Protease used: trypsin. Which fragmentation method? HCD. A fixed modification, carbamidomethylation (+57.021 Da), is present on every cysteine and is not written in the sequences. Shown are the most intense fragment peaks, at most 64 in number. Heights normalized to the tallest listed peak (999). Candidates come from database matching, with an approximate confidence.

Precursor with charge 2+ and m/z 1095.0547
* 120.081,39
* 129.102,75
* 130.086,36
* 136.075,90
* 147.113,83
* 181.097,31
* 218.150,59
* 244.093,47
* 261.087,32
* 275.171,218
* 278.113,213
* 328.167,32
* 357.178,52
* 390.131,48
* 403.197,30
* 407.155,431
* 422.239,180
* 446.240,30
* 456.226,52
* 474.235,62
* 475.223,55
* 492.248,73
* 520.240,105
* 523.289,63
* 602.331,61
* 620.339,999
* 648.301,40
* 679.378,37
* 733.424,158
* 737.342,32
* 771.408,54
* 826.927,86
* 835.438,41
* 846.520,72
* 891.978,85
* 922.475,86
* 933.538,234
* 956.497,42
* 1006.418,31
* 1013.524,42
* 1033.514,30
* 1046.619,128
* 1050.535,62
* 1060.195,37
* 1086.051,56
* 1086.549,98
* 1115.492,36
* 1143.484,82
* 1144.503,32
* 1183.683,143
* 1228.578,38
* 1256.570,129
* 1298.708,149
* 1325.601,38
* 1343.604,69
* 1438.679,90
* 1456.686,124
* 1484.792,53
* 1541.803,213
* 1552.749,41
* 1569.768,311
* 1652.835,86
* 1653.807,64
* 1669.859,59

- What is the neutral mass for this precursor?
  2188.095 Da [(m/z − 1.00728) × 2].

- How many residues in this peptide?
  19 amino acid residues.

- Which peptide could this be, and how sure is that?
  YNEIQGWDHLSLLPTFGAK
Match confidence: 0.99

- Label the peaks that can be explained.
  147.113 y(1) +K
218.150 y(2) +A
275.171 y(3) +G
422.239 y(4) +F
523.289 y(5) +T
620.339 y(6) +P
733.424 y(7) +L
933.538 y(9) +SL
1046.619 y(10) +L
1183.683 y(11) +H
1298.708 y(12) +D
1484.792 y(13) +W
1541.803 y(14) +G
771.408 y(14)^2
1669.859 y(15) +Q
835.438 y(15)^2
891.978 y(16)^2 +I
956.497 y(17)^2 +E
1013.524 y(18)^2 +N
278.113 b(2) +YN
407.155 b(3) +E
520.240 b(4) +I
648.301 b(5) +Q
1006.418 b(8) +GWD
1143.484 b(9) +H
1256.570 b(10) +L
1343.604 b(11) +S
1456.686 b(12) +L
1569.768 b(13) +L
129.102 y(1)-H2O
130.086 y(1)-NH3
602.331 y(6)-H2O
1652.835 y(15)-NH3
826.927 y(15)-NH3^2
261.087 b(2)-NH3
390.131 b(3)-NH3
1325.601 b(11)-H2O
1438.679 b(12)-H2O
1552.749 b(13)-NH3
492.248 a(4)
1115.492 a(9)
1228.578 a(10)
1086.051 parent-H2O^2
1086.549 parent-NH3^2
244.093 NE internal
357.178 NEI internal
403.197 PTFG internal
474.235 PTFGA internal
120.081 immonium F
136.075 immonium Y

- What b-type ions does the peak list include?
  b2, b3, b4, b5, b8, b9, b10, b11, b12 and b13.